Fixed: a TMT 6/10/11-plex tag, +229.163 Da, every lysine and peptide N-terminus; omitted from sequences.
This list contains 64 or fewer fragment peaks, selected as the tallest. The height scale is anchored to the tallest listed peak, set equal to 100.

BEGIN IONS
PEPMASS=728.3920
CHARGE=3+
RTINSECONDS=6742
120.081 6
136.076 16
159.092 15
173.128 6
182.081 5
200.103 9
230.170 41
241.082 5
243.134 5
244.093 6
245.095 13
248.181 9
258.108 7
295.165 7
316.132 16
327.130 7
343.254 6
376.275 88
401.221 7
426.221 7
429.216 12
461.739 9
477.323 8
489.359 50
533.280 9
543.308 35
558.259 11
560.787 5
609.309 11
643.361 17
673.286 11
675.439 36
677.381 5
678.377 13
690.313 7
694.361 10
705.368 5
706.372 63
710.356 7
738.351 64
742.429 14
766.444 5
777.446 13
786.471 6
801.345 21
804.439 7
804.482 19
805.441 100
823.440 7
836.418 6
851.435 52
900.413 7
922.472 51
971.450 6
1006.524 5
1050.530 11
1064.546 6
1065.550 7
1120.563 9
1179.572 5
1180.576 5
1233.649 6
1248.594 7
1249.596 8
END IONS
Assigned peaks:
- y1, 376.275
- y2, 489.359
- y3, 675.439
- y4, 804.482
- b3, 609.309
- b4, 738.351
- b5, 851.435
- b6, 922.472
- b7, 1050.530
- b8, 1179.572
- y4-H2O, 786.471
- b9-H2O, 1248.594
- a4, 710.356
- a5, 823.440
- int AQ, 200.103
- int EL, 243.134
- int QE, 258.108
- int LEW, 429.216
- Imm-Y, 136.076
- Imm-W, 159.092
- cleaved tag, 230.170
- b8 isotope, 1180.576
- b9-H2O isotope, 1249.596
Possible sequences:
1. YSEELAQESLEWIK, confident
PTMs: only the fixed ones
Precursor error: -1.0 ppm
Cleavages seen: 10 of 13
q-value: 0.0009
Source protein: Transgelin (Chd64, Q9VZI1)
Probably co-isolated: TTFDLDAALGLEDDTK, 3+, precursor 728.39. Ions: y2 477.323, b4 694.361, y5 836.418, y7 1006.524, b8 1064.546

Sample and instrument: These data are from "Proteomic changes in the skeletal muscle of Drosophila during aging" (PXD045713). The sample was prepared from Drosophila melanogaster. Sample conditions: run type: fraction series; strain: w1118; material: thorax (skeletal muscle), male; mixed conditions: age 1 week and 8 weeks; fraction: 13. Peptides were produced with trypsin as the protease. For these measurements the instrument was Orbitrap Fusion and fragmentation was done by HCD.